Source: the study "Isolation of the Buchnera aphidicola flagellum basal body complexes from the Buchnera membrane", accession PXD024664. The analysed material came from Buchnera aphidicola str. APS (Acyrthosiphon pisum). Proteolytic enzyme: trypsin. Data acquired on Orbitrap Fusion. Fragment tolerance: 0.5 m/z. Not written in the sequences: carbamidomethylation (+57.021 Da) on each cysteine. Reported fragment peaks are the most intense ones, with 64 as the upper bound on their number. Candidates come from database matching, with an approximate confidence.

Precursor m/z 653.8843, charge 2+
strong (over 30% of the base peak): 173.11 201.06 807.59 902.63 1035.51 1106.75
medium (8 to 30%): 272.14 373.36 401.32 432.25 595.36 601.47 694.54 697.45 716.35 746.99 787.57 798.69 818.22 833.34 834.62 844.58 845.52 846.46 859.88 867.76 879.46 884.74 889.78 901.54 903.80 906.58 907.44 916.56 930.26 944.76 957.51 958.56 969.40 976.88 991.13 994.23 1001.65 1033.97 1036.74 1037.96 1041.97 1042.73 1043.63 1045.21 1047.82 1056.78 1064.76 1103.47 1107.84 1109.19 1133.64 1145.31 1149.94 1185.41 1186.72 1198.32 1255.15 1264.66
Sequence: SIAEVIVYTALK
Match confidence: 99%
Modifications: none; Elemental formula: C61H103N13O18; Intensity explained: 39%; Cleavages seen: 6 of 11; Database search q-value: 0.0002; From protein: Small ribosomal subunit protein uS7 (rpsG, P57594); Residues: 37-48; Order not fixed by the main ion series: S1-I2, I6-V7, T9-K12
Interpreted peaks: {"a2": 173.11, "b2": 201.06, "b3": 272.14, "a4": 373.36, "b4": 401.32, "y4": 432.25, "y5": 595.36, "y6 or b7-H2O": 694.54, "y7": 807.59, "y8": 906.58, "y8 isotope": 907.44, "b9-H2O": 958.56, "y9": 1035.51, "y10": 1106.75, "y10 isotope": 1107.84}